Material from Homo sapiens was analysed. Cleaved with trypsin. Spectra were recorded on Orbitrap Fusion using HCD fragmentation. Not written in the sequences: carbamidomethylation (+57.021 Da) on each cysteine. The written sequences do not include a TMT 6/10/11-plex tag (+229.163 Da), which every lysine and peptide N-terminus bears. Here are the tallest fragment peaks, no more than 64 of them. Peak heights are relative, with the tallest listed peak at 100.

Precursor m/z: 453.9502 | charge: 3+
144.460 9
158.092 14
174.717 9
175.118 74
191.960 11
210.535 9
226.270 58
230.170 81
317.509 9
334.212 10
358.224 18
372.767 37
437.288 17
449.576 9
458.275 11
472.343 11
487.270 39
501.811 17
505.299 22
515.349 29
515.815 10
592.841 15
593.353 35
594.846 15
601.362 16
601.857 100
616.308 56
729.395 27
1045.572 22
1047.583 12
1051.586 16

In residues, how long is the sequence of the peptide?
Peptide length = 7 residues.

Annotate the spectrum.
y1-17	158.09
y1	175.12
whole tag	230.17
b1	358.22
y4^2	372.77
y5^2	437.29
b2	487.27
y6^2	501.81
y2-17	515.35
b3	616.31
b4	729.40

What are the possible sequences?
QEEIVKR
Assignment confidence: near certain
Other possibilities: -

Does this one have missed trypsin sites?
Yes; the enzyme missed 1, after K6.

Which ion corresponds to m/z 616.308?
The identity of the m/z 616.308 peak is b3: the first 3 residues (QEE), charge 1+.

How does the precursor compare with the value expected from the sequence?
Calculated m/z: 453.9502; error: 0.0 ppm.

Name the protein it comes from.
Utrophin (UTRN, P46939), residues 1686 to 1692.